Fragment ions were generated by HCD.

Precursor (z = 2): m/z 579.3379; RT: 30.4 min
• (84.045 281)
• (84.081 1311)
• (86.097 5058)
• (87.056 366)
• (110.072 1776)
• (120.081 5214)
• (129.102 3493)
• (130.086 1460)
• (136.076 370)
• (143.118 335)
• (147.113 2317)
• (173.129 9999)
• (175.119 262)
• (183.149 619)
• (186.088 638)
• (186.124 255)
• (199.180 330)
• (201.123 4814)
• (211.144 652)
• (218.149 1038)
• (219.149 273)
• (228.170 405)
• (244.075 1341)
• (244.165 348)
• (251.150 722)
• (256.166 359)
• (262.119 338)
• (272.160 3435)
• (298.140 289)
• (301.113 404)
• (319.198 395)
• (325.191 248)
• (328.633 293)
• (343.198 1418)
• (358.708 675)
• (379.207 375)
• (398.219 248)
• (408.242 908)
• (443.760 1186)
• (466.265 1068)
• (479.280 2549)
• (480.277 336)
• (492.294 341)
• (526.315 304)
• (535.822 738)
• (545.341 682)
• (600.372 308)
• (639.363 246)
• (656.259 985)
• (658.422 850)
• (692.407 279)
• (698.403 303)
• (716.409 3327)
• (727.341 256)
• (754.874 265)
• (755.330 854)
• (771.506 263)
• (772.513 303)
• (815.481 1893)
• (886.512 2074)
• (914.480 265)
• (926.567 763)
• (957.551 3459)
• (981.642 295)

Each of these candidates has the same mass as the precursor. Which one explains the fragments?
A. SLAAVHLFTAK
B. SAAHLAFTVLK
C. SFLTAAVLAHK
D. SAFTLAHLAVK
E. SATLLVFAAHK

SLAAVHLFTAK (A). Matched ions (b and y): 17 for A, 2 for B, 2 for C, 2 for D and 2 for E.

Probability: 0.99
Assigned peaks:
y1+ 147.11
y2+ 218.15
y3+ 319.20
y4+ 466.27
y6+ 716.41
y6++ 358.71
y7+ 815.48
y7++ 408.24
y8+ 886.51
y8++ 443.76
y9+ 957.55
y9++ 479.28
y10++ 535.82
b2+ 201.12
b3+ 272.16
b4+ 343.20
b7+ 692.41
y1-H2O+ 129.10
y1-NH3+ 130.09
y6-H2O+ 698.40
a2+ 173.13
a3+ 244.17
HL internal 251.15
LAA internal 256.17
AAVH internal 379.21
HLF internal 398.22
imm K-NH3 84.08
imm L/I 86.10
imm H 110.07
imm F 120.08